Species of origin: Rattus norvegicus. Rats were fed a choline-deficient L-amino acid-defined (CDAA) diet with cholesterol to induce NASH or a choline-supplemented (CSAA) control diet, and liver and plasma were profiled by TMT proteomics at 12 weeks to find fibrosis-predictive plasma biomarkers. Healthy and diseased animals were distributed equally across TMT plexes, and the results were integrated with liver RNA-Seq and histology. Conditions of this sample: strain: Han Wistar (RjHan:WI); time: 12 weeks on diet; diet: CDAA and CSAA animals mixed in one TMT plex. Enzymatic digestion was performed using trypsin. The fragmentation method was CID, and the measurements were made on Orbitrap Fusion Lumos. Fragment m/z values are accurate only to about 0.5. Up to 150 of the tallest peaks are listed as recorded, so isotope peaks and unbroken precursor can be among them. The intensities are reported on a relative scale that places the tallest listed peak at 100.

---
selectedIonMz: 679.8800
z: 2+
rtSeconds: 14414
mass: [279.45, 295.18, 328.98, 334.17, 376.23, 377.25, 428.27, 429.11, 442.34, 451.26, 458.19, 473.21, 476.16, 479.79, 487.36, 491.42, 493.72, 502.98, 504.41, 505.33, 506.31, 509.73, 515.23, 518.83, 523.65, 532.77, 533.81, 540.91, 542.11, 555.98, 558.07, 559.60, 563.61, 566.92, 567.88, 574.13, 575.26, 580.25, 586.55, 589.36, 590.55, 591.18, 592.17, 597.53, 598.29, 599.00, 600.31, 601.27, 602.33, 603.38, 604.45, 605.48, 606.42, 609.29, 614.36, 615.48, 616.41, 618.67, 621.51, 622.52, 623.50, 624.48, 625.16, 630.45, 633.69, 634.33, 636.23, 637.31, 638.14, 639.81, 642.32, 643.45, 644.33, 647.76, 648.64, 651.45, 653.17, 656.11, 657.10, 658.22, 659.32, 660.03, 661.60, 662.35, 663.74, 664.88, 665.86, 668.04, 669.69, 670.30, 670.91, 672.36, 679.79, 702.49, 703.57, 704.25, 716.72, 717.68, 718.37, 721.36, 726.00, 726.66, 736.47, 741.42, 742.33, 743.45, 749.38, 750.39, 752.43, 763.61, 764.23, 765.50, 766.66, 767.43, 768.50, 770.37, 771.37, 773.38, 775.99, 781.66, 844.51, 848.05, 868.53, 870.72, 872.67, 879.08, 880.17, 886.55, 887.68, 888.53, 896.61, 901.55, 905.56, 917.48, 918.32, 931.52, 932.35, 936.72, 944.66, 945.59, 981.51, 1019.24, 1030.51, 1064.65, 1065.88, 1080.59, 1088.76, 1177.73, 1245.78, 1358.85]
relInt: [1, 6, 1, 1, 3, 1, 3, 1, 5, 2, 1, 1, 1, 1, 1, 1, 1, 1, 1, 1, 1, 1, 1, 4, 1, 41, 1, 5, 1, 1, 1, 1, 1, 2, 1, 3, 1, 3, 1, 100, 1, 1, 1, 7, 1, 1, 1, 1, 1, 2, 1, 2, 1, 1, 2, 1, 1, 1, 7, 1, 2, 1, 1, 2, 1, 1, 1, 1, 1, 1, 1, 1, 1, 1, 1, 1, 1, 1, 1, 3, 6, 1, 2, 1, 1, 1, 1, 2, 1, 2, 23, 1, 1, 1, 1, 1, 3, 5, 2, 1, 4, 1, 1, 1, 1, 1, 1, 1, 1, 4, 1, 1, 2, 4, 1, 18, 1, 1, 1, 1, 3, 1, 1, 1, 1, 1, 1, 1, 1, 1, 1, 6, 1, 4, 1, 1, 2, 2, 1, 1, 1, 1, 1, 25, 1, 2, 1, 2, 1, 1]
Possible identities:
* [TMT6plex]-VLFPGTGYLY 99%
PTMs: a TMT 6/10/11-plex tag on the N-terminus; Monoisotopic mass: 1357.7485 Da; Precursor error: -2.2 ppm; Bonds covered: 5 of 9; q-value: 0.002; Taxon: Rattus norvegicus; Neutral mass: 1357.745 Da
Fragment matches: 295.18: y2 | 442.34: b2 | 589.36: b3 | 590.55: b3 isotope | 670.91: prec-H2O^2+ | 770.37: y7 | 771.37: y7 isotope | 844.51: b6 | 901.55: b7 | 917.48: y8 | 918.32: y8 isotope | 1064.65: b8